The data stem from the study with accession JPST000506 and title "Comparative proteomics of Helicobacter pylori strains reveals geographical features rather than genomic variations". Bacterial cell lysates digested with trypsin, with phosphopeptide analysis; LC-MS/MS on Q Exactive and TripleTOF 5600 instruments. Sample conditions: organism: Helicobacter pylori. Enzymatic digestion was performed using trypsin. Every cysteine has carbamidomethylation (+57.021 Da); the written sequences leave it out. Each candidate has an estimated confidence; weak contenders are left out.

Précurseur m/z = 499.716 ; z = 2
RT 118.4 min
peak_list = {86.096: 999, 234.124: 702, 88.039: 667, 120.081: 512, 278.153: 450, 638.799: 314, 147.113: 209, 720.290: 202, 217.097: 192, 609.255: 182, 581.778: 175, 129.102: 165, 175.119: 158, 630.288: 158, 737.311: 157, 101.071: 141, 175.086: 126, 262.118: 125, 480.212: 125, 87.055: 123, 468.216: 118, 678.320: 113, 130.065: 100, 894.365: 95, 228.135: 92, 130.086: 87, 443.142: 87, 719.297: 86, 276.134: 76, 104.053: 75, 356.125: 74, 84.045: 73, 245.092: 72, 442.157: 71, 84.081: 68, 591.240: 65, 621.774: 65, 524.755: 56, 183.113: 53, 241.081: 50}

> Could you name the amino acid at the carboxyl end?
The residue is lysine (K).

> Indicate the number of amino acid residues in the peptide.
It has 8 residues.

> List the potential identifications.
NFQESDMK (99%)

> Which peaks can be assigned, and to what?
147.113 y1, 278.153 y2, 480.212 y4, 609.255 y5, 737.311 y6, 262.118 b2, 129.102 y1-H2O, 130.086 y1-NH3, 591.240 y5-H2O, 719.297 y6-H2O, 720.290 y6-NH3, 245.092 b2-NH3, 87.055 a1, 234.124 a2, 276.134 internal FQ, 84.045 Imm-E-H2O, 84.081 Imm-K-NH3, 88.039 Imm-D, 101.071 Imm-Q, 104.053 Imm-M, 120.081 Imm-F

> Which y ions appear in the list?
y1, y2, y4, y5 and y6.

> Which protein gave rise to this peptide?
NADPH flavin oxidoreductase (frxA, V5SID4, Helicobacter pylori), residues 120 to 127.